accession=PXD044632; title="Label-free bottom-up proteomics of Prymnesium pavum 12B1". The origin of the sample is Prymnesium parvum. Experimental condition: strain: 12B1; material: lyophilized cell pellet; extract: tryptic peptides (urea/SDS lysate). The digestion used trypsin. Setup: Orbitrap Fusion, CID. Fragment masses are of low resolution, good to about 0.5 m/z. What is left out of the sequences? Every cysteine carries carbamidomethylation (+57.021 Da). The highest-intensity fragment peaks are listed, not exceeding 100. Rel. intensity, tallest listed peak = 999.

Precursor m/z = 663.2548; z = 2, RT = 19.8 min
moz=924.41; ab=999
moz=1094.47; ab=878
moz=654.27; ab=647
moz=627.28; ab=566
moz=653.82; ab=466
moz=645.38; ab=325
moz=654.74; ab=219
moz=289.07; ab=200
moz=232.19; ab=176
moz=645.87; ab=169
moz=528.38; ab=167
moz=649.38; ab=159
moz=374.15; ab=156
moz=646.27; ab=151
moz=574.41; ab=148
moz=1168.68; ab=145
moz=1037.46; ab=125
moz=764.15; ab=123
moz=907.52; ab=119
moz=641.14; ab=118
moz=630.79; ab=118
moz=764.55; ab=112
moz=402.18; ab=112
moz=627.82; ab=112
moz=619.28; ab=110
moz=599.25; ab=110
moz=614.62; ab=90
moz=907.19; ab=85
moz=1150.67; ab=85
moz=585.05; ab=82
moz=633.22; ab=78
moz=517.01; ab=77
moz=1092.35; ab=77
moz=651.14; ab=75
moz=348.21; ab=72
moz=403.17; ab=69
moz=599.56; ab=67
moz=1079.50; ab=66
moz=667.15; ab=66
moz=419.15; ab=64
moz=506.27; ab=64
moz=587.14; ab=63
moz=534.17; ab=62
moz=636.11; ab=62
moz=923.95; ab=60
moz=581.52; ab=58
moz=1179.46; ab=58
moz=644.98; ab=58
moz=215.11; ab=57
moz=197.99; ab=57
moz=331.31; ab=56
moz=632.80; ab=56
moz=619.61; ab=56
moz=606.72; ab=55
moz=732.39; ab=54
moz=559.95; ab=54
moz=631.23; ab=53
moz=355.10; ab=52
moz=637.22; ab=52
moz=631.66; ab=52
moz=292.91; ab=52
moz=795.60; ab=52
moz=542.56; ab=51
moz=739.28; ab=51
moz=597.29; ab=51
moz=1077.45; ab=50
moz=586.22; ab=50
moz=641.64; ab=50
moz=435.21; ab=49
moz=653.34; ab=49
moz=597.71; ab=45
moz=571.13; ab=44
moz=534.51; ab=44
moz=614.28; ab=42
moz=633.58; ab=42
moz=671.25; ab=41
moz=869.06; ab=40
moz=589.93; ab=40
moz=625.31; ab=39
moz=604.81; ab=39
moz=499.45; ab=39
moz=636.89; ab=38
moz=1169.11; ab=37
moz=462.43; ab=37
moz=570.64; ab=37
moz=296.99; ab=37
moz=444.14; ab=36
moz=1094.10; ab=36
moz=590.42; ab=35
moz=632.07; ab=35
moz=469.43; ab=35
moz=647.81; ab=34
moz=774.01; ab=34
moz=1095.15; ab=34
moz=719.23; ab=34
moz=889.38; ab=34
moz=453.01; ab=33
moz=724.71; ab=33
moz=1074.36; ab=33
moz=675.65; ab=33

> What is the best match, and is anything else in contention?
ACGICDDDGQSK
P(correct): 0.99

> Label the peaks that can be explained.
419.15 = y4 | 649.38 = y6 | 764.15 = y7 | 924.41 = y8 | 1037.46 = y9 | 1094.47 = y10 | 627.82 = y11^2+ | 232.19 = b2 | 289.07 = b3 | 402.18 = b4 | 907.52 = b8 | 1092.35 = b10 | 1179.46 = b11 | 631.23 = y6-H2O | 1077.45 = y10-NH3 | 889.38 = b8-H2O | 1074.36 = b10-H2O | 374.15 = a4 | 654.27 = parent-H2O^2+

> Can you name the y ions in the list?
y4, y6, y7, y8, y9, y10 and y11.

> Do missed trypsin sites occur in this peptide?
None present.

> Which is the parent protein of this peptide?
ShKT domain-containing protein (AB1Y20_004588, A0AB34IXB7), residues 190 to 201.

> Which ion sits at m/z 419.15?
You are looking at y4 at m/z 419.15, which corresponds to the last 4 residues (GQSK), charge 1+.